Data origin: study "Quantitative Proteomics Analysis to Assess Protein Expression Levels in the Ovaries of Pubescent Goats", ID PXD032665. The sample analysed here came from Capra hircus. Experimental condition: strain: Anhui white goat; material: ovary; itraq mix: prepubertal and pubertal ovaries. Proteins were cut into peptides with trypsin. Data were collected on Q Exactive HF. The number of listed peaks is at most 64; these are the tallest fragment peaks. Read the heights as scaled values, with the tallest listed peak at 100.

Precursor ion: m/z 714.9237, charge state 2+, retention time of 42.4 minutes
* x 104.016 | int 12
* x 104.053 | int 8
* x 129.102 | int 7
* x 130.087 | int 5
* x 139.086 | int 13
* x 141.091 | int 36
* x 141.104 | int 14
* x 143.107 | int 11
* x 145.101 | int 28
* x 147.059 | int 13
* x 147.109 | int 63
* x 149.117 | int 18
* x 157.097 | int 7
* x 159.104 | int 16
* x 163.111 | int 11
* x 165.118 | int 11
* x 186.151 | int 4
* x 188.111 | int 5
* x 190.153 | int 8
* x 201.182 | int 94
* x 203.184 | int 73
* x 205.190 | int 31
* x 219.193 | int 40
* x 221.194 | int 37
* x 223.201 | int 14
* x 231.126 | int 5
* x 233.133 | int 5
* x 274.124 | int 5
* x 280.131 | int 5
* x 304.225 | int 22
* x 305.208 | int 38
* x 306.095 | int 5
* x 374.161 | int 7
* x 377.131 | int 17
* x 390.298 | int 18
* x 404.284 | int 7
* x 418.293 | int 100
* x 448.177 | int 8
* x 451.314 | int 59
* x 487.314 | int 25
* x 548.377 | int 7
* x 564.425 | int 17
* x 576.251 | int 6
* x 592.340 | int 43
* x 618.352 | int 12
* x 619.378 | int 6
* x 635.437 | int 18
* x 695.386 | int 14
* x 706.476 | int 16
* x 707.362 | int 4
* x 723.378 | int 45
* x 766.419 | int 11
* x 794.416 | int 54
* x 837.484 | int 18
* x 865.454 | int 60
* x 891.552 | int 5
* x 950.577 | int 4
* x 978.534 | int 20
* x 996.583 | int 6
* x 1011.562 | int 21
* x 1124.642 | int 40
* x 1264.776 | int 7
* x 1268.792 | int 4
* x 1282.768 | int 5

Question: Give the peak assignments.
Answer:
y(1)	451.314
y(3)	635.437
y(4)	706.476
y(6)	1011.562
b(1)	418.293
b(2)	592.340
b(3)	723.378
b(4)	794.416
b(5)	865.454
b(6)	978.534
a(1)	390.298
a(3)	695.386
a(4)	766.419
internal C[Propionamide]MA	377.131
imm M	104.053
tag ion	305.208

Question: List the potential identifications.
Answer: [iTRAQ8plex]-LC[Propionamide]MAALK[iTRAQ8plex] - 90%